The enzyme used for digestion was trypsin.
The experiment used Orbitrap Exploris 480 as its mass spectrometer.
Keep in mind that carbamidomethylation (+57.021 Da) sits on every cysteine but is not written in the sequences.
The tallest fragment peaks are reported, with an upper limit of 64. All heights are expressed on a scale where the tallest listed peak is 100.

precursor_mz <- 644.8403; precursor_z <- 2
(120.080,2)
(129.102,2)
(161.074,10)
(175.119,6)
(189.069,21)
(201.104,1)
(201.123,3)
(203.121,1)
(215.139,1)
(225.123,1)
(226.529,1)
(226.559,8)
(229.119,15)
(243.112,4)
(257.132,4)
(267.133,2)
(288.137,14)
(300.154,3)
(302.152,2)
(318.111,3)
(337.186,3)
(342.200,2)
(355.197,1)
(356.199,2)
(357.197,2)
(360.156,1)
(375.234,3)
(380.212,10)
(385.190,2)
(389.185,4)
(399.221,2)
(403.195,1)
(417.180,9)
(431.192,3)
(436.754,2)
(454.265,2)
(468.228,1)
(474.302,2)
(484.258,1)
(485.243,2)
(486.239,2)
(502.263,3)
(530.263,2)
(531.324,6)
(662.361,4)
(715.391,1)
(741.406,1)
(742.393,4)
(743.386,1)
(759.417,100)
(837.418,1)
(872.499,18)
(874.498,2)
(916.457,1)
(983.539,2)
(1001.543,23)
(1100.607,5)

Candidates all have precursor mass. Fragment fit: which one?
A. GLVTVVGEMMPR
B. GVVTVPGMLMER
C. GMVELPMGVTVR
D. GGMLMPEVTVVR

C - GMVELPMGVTVR. Matched b and y ions stand at 1 for A, 2 for B, 15 for C and 2 for D.

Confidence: very high
What each peak is:
161.07 → a2
175.12 → y1
189.07 → b2
201.12 → int(VT)
229.12 → int(VE)
288.14 → b3
342.20 → int(VEL)
360.16 → int(MVE)
375.23 → y3
380.21 → y7(2+)
385.19 → int(PMGV)
389.19 → a4
417.18 → b4
436.75 → y8(2+)
474.30 → y4
486.24 → int(PMGVT)
530.26 → b5
531.32 → y5
662.36 → y6
741.41 → y7-18
742.39 → y7-17
759.42 → y7
872.50 → y8
983.54 → y9-18
1001.54 → y9
1100.61 → y10